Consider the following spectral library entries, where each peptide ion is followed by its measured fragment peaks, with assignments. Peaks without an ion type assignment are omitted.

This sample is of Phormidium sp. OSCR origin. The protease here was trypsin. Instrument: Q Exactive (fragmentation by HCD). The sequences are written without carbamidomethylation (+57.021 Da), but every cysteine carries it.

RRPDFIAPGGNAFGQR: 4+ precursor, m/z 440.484
155.0810 6 int PG
158.0924 9 y1-NH3+
175.1188 36 y1+
186.0874 8 int NA
212.1028 11 int PGG
254.1369 7 y4++
263.1477 29 b4++
286.1489 4 y2-NH3+
303.1771 3 y2+
326.1447 21 int PGGN
336.6811 9 b5++
343.1731 4 y3-NH3+
360.1986 100 y3+
393.2238 11 b6++
397.1814 3 int PGGNA
428.7426 69 b7++
490.2396 3 y4-NH3+
505.7798 28 b9++
507.2672 64 y4+
525.2891 9 b4+
534.2902 29 b10++
578.3039 18 y5+
582.7949 2 b11-NH3++
591.3110 48 b11++
618.3137 9 b12-NH3++
626.8294 5 b12++
732.3405 9 y7-NH3+
789.3616 3 y8-NH3+
839.4509 6 b7-NH3+
856.4773 5 b7+
Reliability: almost certain

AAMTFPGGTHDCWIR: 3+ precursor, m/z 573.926
86.0966 71 immonium L/I
88.0394 6 immonium D
104.0528 100 immonium M
110.0712 11 immonium H
115.0863 49 a2+
120.0804 56 immonium F
127.0861 13 int PG-CO
131.0810 6 int GT-CO
143.0808 24 b2+
155.0811 8 int PG
158.0918 7 y1-NH3+
159.0756 12 int GT
159.0911 7 immonium W
175.1181 53 y1+
205.0989 13 int MT-CO
212.1017 10 int PGG
215.0836 17 int MT-H2O
217.1323 10 int FP-CO
221.1274 32 int TF-CO
233.0941 14 int MT
245.1274 6 int FP
249.1219 6 int TF
288.2008 8 y2+
357.1564 7 b4-H2O+
443.6999 13 y6++
522.7369 6 y8++
551.2451 16 y9++
565.2329 7 int PGGTHD
590.7648 11 y10-H2O++
599.7725 96 y10++
634.3071 18 y4+
673.3019 10 y11++
749.3358 17 y5+
886.3968 12 y6+
1101.4896 8 y9+
Reliability: highly likely

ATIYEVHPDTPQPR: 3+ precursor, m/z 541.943
84.0448 15 immonium E-H2O
86.0968 100 immonium L/I
88.0395 4 immonium D
101.0714 8 immonium Q
102.0550 8 immonium E
110.0714 49 immonium H
136.0754 31 immonium Y
145.0969 24 a2+
155.0810 8 b2-H2O+
173.0917 17 b2+
175.1187 19 y1+
187.1438 21 int TI-CO
197.1282 6 int TI-H2O
209.1385 5 int VH-CO
215.1379 7 int TI
226.1180 4 int PQ
237.1352 12 int VH
249.1595 7 int IY-CO
265.1171 2 int YE-CO
268.1649 9 b3-H2O+
277.1548 7 int IY
293.1130 13 int YE
366.1750 6 int EVH
406.1978 7 int IYE
465.2286 8 y8-H2O++
474.2388 10 y8++
497.2816 6 y4+
529.2388 9 int YEVH
598.3303 25 y5+
669.8221 16 y11++
713.3550 4 y6+
726.3666 4 y12++
810.4076 52 y7+
947.4631 4 y8+
Reliability: almost certain

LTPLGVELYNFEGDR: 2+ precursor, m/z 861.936
120.0810 18 immonium F
136.0756 31 immonium Y
143.1177 14 int LG-CO
158.0924 8 y1-NH3+
171.1126 10 int LG
175.1190 44 y1+
183.1492 100 int PL-CO
187.1439 52 a2+
197.1281 12 b2-H2O+
211.1440 45 int PL
215.1391 28 b2+
243.1343 8 int EL
268.1655 52 int PLG
294.1810 20 b3-H2O+
312.1911 8 b3+
347.1677 23 y3+
367.2338 30 int PLGV
399.2252 7 int LGVE
476.2106 12 y4+
496.2768 24 int PLGVE
563.3579 7 b6-H2O+
581.3654 5 b6+
609.3605 12 int PLGVEL
623.2779 11 y5+
737.3181 28 y6+
754.8712 54 y13++
900.3830 60 y7+
1124.5034 10 y9-H2O+
1142.5109 90 y9+
1241.5742 25 y10+
1298.6005 99 y11+
1411.6838 17 y12+
1508.7402 27 y13+
Reliability: almost certain